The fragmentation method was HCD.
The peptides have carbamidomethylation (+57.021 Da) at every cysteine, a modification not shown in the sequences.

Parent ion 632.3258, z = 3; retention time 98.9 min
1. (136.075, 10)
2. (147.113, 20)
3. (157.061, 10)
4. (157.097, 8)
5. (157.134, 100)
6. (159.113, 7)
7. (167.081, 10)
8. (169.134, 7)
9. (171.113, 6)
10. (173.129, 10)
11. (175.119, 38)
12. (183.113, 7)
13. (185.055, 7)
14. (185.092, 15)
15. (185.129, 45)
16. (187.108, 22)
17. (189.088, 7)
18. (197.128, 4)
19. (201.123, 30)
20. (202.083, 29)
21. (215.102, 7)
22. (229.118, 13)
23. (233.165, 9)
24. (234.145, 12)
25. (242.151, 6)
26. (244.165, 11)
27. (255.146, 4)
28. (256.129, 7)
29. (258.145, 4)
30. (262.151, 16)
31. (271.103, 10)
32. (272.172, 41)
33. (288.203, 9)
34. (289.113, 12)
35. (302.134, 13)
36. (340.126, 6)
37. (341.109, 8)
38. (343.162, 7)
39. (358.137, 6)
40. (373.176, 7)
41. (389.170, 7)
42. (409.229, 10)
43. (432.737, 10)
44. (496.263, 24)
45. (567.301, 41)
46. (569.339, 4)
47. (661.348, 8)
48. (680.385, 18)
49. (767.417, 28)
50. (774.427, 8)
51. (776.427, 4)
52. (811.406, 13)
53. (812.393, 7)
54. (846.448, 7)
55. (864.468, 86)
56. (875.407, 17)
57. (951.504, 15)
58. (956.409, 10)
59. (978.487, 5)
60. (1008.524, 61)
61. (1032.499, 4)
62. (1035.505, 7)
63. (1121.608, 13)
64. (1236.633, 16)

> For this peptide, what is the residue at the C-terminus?
Arginine, i.e. R.

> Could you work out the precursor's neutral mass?
Mass (neutral) 1893.956 Da, computed as (m/z − 1.00728) × 3.

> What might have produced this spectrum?
ALSNSSVDLGSPSLASHPR
Est. probability: 0.99
Next best: none

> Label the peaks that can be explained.
- 175.119: y1
- 272.172: y2
- 409.229: y3
- 496.263: y4
- 567.301: y5
- 680.385: y6
- 767.417: y7
- 864.468: y8
- 432.737: y8 2+
- 951.504: y9
- 1008.524: y10
- 1121.608: y11
- 1236.633: y12
- 185.129: b2
- 255.146: y2-NH3
- 157.134: a2
- 244.165: a3
- 157.097: internal SP-CO
- 159.113: internal SV-CO
- 167.081: internal SP-H2O
- 171.113: internal LG
- 173.129: internal LS-CO
- 183.113: internal LS-H2O
- 185.092: internal SP
- 187.108: internal SV
- 201.123: internal LS
- 202.083: internal SN
- 215.102: internal VD
- 229.118: internal DL
- 258.145: internal LGS
- 271.103: internal SNS-H2O
- 289.113: internal SNS
- 302.134: internal SVD
- 389.170: internal SSVD

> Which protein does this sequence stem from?
SLIT-ROBO Rho GTPase-activating protein 1 (SRGAP1, Q7Z6B7), residues 876 to 894.

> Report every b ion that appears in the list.
b2.

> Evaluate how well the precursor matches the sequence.
The m/z calculates to 632.3254, so the error is +0.6 ppm.